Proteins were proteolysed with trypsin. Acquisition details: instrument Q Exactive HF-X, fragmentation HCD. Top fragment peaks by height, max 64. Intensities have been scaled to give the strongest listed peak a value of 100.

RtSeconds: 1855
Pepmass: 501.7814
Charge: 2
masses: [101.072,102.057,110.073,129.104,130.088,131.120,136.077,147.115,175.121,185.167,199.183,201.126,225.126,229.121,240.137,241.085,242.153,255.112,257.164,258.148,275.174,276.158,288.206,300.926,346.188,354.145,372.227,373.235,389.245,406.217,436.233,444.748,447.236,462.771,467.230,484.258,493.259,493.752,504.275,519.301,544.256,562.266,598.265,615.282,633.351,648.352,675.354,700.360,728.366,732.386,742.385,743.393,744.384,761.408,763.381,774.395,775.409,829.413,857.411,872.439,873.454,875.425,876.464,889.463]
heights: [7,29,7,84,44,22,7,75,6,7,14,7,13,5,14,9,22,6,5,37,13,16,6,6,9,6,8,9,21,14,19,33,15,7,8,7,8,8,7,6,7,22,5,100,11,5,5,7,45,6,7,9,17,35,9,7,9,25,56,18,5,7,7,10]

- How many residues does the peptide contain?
  Length: 8 residues.

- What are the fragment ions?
  129.104 y1-H2O, 147.115 y1, 130.088 y1-NH3, 258.148 y2-NH3, 761.408 y6, 242.153 b2, 872.439 y7-NH3, 744.384 y6-NH3, 406.217 y3, 275.174 y2, 225.126 b2-NH3, 633.351 y5, 889.463 y7, 467.230 b4-NH3, 101.072 immonium Q, 484.258 b4, 519.301 y4, 257.164 y2-H2O

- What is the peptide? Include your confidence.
  IQQNLMQK - 99%

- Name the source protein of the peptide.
  Regulatory protein RecX (recX, A0AAW9JYA9, Carnobacterium maltaromaticum), residues 201 to 208.